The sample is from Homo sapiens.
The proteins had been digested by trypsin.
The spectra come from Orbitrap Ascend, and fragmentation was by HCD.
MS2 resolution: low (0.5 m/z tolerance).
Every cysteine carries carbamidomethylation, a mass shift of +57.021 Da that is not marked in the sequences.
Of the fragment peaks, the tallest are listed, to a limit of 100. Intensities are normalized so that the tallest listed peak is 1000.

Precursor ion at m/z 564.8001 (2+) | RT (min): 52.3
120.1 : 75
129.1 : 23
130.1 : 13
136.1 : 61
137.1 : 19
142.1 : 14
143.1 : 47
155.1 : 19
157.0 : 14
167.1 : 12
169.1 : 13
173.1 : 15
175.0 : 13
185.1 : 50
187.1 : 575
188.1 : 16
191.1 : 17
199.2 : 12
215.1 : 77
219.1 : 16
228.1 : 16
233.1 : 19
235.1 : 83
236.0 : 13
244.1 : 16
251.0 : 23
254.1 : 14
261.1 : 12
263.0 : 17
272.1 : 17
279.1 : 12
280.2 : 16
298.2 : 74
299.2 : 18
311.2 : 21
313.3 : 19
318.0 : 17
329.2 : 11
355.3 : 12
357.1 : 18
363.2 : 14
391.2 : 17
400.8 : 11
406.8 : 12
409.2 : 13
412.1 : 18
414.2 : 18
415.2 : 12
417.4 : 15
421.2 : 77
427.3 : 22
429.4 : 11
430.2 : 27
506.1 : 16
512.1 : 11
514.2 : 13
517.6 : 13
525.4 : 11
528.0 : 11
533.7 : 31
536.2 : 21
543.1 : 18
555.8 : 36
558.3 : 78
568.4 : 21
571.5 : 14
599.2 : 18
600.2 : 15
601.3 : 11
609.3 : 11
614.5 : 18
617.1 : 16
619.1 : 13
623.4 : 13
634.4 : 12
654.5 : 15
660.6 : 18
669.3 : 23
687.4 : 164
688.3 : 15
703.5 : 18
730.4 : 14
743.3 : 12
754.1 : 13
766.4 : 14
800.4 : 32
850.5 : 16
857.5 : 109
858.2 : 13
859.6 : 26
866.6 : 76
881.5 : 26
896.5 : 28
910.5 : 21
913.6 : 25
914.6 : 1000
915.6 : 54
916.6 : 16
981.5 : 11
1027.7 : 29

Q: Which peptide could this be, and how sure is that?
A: TLGGLEMELR[+10.0083]
Conf.: very high, 99%
Not ruled out: none

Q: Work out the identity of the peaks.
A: 185.1 is y1+ | 298.2 is y2+ | 427.3 is y3+ | 558.3 is y4+ | 687.4 is y5+ | 800.4 is y6+ | 857.5 is y7+ | 914.6 is y8+ | 1027.7 is y9+ | 215.1 is b2+ | 669.3 is y5-H2O+ | 896.5 is y8-H2O+ | 311.2 is b4-H2O+ | 187.1 is a2+ | 555.8 is precursor-H2O++ | 688.3 is y5+ M+1 | 915.6 is y8+ M+1

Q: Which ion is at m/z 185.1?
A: Identity of m/z 185.1: y1+ - the last residue (R), charge 1+.

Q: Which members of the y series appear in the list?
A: y1, y2, y3, y4, y5, y6, y7, y8 and y9.